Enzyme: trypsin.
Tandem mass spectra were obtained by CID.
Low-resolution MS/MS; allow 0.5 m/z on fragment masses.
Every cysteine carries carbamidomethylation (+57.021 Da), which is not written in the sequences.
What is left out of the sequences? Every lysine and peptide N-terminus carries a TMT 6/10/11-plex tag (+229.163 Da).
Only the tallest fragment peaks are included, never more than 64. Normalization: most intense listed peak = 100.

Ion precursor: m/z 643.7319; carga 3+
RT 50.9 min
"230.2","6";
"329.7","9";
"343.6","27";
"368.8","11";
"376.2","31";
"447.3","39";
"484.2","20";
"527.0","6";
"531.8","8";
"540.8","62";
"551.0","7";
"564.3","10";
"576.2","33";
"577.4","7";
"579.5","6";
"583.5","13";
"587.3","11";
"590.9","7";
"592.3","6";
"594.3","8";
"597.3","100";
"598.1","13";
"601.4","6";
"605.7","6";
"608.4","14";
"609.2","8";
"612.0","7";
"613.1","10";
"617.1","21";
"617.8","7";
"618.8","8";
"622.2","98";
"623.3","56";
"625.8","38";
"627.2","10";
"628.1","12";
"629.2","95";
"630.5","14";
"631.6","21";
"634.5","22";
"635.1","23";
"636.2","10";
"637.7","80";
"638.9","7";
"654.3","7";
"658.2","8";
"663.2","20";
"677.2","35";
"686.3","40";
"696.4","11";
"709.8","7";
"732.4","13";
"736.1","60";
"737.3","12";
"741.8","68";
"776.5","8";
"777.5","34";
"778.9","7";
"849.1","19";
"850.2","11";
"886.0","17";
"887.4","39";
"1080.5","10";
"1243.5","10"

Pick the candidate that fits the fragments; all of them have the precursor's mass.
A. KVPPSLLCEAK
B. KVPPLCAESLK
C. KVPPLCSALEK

Result: A, KVPPSLLCEAK. Counting the matched b and y ions gives 18 for A, 12 for B and 10 for C.

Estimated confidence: 99%
Assignments: 343.6 is b2^2 | 368.8 is y4^2 | 376.2 is y1 | 447.3 is y2 | 484.2 is b5^2 | 531.8 is b6-H2O^2 | 540.8 is b6^2 | 576.2 is y3 | 577.4 is y3 isotope | 587.3 is b1 | 597.3 is b7^2 | 622.2 is y9^2 | 637.7 is parent-H2O^3 | 677.2 is b8^2 | 686.3 is b2 | 736.1 is y4 | 737.3 is y4 isotope | 741.8 is b9^2 | 777.5 is b10^2 | 849.1 is y5 | 850.2 is y5 isotope | 1080.5 is b6 | 1243.5 is y9